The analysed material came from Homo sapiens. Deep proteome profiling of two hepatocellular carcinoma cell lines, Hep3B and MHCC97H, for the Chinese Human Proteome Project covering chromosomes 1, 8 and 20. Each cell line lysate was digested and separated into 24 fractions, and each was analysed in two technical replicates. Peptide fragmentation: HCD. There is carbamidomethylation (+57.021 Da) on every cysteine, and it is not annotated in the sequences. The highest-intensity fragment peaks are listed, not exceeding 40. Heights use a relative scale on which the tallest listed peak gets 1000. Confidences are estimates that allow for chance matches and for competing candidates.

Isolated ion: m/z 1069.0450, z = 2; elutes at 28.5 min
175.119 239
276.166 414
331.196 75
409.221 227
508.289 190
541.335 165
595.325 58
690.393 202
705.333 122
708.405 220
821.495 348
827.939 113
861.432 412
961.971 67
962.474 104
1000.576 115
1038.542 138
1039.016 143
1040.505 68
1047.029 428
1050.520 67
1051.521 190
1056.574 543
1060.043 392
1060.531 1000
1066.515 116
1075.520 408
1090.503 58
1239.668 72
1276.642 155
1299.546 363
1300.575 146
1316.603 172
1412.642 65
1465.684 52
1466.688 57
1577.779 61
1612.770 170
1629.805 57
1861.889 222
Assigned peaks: 175.119 -> y1 | 276.166 -> y2 | 705.333 -> y5 | 861.432 -> y6 | 1090.503 -> y8 | 1316.603 -> y10 | 1629.805 -> y13 | 961.971 -> y16^2+ | 409.221 -> b4 | 508.289 -> b5 | 595.325 -> b6 | 708.405 -> b7 | 821.495 -> b8 | 1276.642 -> b12 | 1412.642 -> y11-NH3 | 1612.770 -> y13-NH3 | 690.393 -> b7-H2O | 1060.043 -> prec-H2O^2+ | 1060.531 -> prec-NH3^2+ | 962.474 -> y16^2+ 13C
Assignment: TLGHVSLLPENDRWNETR
How sure: 0.99
Alternatives: none found
Modified residues: none; Calculated monoisotopic mass: 2136.0712 Da; Precursor error: +2.0 ppm; Explained intensity: 57%; Protein match: ATP-dependent zinc metalloprotease YME1L1 (YME1L1, Q96TA2); Organism: Homo sapiens